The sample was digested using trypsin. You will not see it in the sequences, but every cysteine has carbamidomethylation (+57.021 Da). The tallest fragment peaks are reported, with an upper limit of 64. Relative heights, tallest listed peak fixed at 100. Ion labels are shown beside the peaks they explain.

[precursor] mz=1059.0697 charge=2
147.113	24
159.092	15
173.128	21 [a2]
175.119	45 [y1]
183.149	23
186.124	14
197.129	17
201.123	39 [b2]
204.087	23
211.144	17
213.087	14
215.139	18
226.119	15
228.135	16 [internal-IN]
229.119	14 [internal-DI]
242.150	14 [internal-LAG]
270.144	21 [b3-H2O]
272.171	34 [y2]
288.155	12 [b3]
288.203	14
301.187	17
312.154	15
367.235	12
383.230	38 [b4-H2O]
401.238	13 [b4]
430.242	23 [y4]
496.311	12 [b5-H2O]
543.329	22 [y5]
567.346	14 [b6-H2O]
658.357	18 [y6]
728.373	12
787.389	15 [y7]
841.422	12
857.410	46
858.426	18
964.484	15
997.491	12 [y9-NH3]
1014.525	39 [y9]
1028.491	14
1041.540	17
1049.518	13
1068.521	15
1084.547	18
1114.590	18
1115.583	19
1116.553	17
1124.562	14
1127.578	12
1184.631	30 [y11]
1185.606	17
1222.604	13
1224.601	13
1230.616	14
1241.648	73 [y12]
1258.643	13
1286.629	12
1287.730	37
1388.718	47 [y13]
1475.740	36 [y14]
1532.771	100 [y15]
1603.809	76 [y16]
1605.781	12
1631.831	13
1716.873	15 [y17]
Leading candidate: TVSLLAGSFGGINLEDISAPR, 99%
Chemical formula: C93H153N25O31 | Calculated monoisotopic mass: 2116.1164 Da | Error: +4.0 ppm | Matched intensity: 55% | Cleavages seen: 16 of 20 | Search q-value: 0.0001 | Order taken from the database: T1-V2, G11-I12, N13-L14, S18-A19